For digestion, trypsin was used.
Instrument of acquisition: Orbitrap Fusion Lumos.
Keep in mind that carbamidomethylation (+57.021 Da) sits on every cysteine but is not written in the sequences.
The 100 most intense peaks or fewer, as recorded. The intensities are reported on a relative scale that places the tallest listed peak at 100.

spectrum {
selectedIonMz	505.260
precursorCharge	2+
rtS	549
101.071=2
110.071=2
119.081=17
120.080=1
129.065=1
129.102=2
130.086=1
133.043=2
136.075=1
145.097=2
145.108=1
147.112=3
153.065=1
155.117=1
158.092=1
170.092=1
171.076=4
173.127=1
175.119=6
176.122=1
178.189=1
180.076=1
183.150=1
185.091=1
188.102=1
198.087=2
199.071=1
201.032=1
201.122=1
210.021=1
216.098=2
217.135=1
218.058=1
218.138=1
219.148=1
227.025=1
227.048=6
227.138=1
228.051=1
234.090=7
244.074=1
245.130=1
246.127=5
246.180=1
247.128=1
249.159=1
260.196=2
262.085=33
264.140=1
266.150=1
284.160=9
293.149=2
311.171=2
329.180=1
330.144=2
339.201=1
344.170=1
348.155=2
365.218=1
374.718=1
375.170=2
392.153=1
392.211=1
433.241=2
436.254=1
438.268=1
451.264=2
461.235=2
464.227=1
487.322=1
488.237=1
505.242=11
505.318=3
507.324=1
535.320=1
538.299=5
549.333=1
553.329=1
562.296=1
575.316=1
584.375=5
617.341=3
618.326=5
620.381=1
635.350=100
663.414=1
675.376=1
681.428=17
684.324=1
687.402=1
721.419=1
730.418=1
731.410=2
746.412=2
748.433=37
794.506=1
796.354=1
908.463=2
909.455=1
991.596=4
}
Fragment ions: 175.119 [y(1)], 451.264 [y(3)], 538.299 [y(4)], 635.350 [y(5)], 748.433 [y(6)], 374.718 [y(6)^2+], 908.463 [y(7)], 262.085 [b(2)], 375.170 [b(3)], 158.092 [y(1)-17], 617.341 [y(5)-18], 618.326 [y(5)-17], 730.418 [y(6)-18], 731.410 [y(6)-17], 244.074 [b(2)-18], 234.090 [a(2)], 185.091 [int. PS], 330.144 [int. PSY-18], 348.155 [int. PSY], 461.235 [int. LPSY], 133.043 [imm. C(cam)], 136.075 [imm. Y], 176.122 [y(1) 13C]
Peptide matches: {"TCLPSYLR": 0.99}
Formula: C44H72N12O13S; Monoisotopic mass: 1008.5063 Da; Backbone bonds with an ion: 6 of 7; Measured neutral mass: 1008.505 Da; Order taken from the database: Y6-L7